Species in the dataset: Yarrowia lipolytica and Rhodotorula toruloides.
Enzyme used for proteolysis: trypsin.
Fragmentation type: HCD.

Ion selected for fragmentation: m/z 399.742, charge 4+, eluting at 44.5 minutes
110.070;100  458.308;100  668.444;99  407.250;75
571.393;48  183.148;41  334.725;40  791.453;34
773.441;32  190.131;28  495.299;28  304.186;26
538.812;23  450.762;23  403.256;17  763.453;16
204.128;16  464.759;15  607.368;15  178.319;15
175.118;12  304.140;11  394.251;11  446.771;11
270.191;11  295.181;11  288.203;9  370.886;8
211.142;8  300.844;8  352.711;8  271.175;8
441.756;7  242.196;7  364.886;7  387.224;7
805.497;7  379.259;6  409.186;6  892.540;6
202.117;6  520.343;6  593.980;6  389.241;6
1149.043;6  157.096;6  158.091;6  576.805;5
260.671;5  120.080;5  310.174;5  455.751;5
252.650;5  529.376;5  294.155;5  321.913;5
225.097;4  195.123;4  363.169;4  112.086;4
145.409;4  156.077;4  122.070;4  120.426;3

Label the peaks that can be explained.
110.070 H immonium
112.086 R-NH3 immonium
158.091 y1-NH3+
175.118 y1+
183.148 int(PI-CO)
195.123 b3-H2O++
204.128 b3++
211.142 int(PI)
225.097 int(SH)
242.196 a2+
260.671 b4++
270.191 b2+
271.175 y2-NH3+
288.203 y2+
295.181 b5-H2O++
304.186 b5++
310.174 b8+++
334.725 y6++
352.711 b6++
379.259 a3+
387.224 b7-H2O++
389.241 b3-H2O+
403.256 y7++
407.250 b3+
409.186 int(SPSH)
446.771 y8++
455.751 b8-H2O++
458.308 y4+
464.759 b8++
495.299 y9++
538.812 y10++
571.393 y5+
607.368 b5+
668.444 y6+
763.453 a7+
773.441 b7-H2O+
791.453 b7+
805.497 y7+
892.540 y8+

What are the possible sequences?
  RLHLSPSHPIGILR: firm